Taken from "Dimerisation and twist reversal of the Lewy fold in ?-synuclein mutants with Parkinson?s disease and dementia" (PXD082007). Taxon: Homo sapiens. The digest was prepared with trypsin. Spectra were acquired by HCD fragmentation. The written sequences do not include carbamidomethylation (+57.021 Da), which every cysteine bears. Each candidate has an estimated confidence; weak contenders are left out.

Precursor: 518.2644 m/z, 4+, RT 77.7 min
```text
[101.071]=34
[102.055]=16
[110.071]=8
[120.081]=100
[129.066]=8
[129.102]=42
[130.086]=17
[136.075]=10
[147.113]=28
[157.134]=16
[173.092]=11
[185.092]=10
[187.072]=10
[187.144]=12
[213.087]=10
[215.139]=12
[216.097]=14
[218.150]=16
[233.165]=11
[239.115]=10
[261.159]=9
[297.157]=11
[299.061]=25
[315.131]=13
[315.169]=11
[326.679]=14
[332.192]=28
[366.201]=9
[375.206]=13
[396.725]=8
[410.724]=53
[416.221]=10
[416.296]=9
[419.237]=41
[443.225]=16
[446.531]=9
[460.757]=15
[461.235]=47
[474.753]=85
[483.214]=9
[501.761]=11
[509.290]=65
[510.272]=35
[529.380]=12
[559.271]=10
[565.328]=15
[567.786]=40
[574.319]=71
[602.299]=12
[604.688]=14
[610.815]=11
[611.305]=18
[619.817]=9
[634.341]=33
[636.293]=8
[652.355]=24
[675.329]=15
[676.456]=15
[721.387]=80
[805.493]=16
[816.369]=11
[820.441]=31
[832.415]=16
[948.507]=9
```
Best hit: THRGLSPAQADSQFLENAK
Probability: 0.99
Mods: none; Chemical formula: C88H140N28O30; Mass error: -0.3 ppm; Bonds covered: 14 of 18; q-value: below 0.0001; Protein's organism: Homo sapiens; Order taken from the database: T1-H2, R3-S6
Interpreted peaks: 101.071 = immonium Q, 102.055 = immonium E, 110.071 = immonium H, 120.081 = immonium F, 129.102 = y1-H2O, 130.086 = y1-NH3, 147.113 = y1, 185.092 = int. SP, 187.072 = int. AD, 216.097 = int. SQ, 218.150 = y2, 233.165 = int. FL-CO, 239.115 = b2, 261.159 = int. FL, 297.157 = int. PAQ, 315.131 = int. QAD, 315.169 = y3-NH3, 326.679 = b6++, 332.192 = y3, 366.201 = b7-H2O++, 375.206 = b7++, 410.724 = b8++, 416.221 = y7-H2O++, 443.225 = y4-H2O, 461.235 = y4, 474.753 = b9++, 501.761 = b10-NH3++, 510.272 = b10++, 559.271 = b11-NH3++, 567.786 = b11++, 574.319 = y5, 602.299 = b12-H2O++, 611.305 = b12++, 634.341 = b6-H2O, 652.355 = b6, 675.329 = b13++, 721.387 = y6, 820.441 = b8, 832.415 = y7-NH3, 948.507 = b9